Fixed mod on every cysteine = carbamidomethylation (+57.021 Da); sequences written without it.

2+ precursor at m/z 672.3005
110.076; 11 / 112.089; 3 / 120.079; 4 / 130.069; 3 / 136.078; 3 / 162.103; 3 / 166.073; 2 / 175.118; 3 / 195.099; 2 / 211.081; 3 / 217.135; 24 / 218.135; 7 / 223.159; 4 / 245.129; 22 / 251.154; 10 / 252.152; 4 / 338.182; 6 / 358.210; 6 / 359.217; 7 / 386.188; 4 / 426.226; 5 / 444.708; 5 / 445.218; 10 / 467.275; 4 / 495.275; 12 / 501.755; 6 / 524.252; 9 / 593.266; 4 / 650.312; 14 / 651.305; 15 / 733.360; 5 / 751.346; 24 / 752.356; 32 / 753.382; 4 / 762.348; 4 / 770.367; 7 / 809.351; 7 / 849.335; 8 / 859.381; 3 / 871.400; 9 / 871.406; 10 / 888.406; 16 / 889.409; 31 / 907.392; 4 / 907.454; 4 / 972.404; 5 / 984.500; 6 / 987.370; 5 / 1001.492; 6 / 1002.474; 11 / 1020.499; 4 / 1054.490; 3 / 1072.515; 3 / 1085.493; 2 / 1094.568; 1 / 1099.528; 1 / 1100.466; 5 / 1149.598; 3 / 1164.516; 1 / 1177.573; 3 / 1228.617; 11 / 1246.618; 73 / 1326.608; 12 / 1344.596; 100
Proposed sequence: PFLHTGS(ph)WYR, probable
PTMs: phosphorylation on S7; Calculated mass: 1342.5860 Da; Share of listed intensity explained: 26%; Backbone bonds with an ion: 6 of 9; Order not fixed by the main ion series: P1-F2, T5-S7
Annotated peaks: 120.079: immonium F | 136.078: immonium Y | 175.118: y1 | 217.135: a2 | 245.129: b2 | 338.182: y2 | 358.210: b3 | 444.708: y7-H3PO4++ | 467.275: a4 | 495.275: b4 | 524.252: y3 | 650.312: y5-H3PO4 | 751.346: y6-H3PO4 | 849.335: y6 | 888.406: y7-H3PO4 | 1001.492: y8-H3PO4

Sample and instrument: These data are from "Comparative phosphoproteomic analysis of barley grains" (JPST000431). The protease used was trypsin. Spectra from TripleTOF 5600.